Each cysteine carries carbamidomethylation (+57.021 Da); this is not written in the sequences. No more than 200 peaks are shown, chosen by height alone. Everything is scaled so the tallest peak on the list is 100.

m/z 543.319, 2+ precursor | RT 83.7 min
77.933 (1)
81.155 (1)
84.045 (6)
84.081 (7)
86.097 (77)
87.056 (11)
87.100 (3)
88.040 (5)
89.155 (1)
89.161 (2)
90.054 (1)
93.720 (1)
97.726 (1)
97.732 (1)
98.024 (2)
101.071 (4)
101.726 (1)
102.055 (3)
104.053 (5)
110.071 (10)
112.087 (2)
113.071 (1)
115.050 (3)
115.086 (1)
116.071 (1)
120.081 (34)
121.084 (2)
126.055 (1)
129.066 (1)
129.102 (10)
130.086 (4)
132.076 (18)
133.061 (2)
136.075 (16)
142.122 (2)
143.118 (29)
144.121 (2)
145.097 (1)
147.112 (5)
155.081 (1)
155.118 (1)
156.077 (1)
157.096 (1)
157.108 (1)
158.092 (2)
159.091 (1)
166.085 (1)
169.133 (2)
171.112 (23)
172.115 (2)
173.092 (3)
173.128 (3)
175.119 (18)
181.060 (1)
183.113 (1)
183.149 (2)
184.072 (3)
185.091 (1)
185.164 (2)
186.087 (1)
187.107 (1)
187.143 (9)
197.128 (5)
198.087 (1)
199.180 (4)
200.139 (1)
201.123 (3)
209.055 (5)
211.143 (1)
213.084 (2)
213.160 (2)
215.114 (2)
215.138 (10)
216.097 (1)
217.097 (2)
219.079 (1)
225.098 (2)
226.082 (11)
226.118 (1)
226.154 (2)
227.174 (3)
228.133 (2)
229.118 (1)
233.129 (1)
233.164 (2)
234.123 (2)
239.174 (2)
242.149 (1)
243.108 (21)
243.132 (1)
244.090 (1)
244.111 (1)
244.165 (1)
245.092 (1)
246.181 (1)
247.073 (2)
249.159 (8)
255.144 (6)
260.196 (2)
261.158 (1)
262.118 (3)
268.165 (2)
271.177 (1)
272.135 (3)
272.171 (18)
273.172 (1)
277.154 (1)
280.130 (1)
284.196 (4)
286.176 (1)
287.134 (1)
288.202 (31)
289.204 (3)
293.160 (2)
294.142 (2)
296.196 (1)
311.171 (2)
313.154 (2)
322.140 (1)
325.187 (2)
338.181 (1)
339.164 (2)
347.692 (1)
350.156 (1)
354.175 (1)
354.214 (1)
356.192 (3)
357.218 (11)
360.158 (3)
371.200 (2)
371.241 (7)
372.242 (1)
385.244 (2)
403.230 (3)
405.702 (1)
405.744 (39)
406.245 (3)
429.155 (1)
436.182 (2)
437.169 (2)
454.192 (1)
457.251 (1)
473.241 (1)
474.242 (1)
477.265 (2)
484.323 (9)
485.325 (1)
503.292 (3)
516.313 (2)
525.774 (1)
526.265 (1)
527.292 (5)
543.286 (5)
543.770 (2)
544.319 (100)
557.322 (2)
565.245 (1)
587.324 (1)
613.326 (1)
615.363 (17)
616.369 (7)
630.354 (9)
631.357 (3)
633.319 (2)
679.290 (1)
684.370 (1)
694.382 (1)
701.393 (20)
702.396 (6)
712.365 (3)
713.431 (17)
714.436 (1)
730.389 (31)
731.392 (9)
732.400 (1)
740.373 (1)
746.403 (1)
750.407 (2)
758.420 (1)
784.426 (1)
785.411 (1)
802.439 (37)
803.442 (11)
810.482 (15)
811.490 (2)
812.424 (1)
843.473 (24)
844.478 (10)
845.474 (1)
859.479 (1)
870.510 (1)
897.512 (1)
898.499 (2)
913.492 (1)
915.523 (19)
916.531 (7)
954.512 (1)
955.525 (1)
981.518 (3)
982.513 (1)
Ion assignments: imm(L/I) (86.097) | y7 (802.439) | y2 (288.202) | a2 (143.118) | b2 (171.112) | y6 (701.393) | y8 (915.523) | y1 (175.119) | imm(N) (87.056) | y7 isotope (803.442) | y5 (630.354) | y8 isotope (916.531) | y6 isotope (702.396) | imm(D) (88.040) | b3 (284.196) | imm(L/I) isotope (87.100) | y3 (403.230) | y5 isotope (631.357) | y2 isotope (289.204) | imm(R-17) (112.087) | y1-17 (158.092) | int. ITA-18 (268.165) | y4 (516.313) | b2 isotope (172.115) | a2 isotope (144.121) | b4 (385.244) | y8-17 (898.499) | y7-18 (784.426) | y7-17 (785.411) | y5-17 (613.326) | int. ITA (286.176) | y2-17 (271.177) | y1-18 (157.108) | y8-18 (897.512) | y6-17 (684.370) | int. TAN (287.134)
Call: AVITANLDIR
Conf.: near certain
PTMs: none
Elemental formula: C47H84N14O15
Theoretical neutral mass: 1084.6241 Da
Bonds covered: 8 of 9
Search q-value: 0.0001
From protein: Neural cell adhesion molecule L1-like protein (Chl1, P70232)
Position in protein: 503-512
Taxon: Mus musculus
Neutral mass: 1084.623 Da
Looks chimeric with: NQIDMLVPR, charge 2, m/z 543.29; its peaks: b2 (243.108) | y2 (272.171) | b3 (356.192) | y3 (371.241) | y4 (484.323) | y5 (615.363) | y6 (730.389) | y7 (843.473)

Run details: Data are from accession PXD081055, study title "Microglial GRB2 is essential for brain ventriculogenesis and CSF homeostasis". The analysed material came from Mus musculus. Experimental condition: material: whole brain; genotype: microglia-specific Grb2 knockout (Cx3cr1-Cre Grb2 fl/fl); health: hydrocephalus. Digestion: trypsin. Instrument and fragmentation method: Q Exactive Plus, HCD.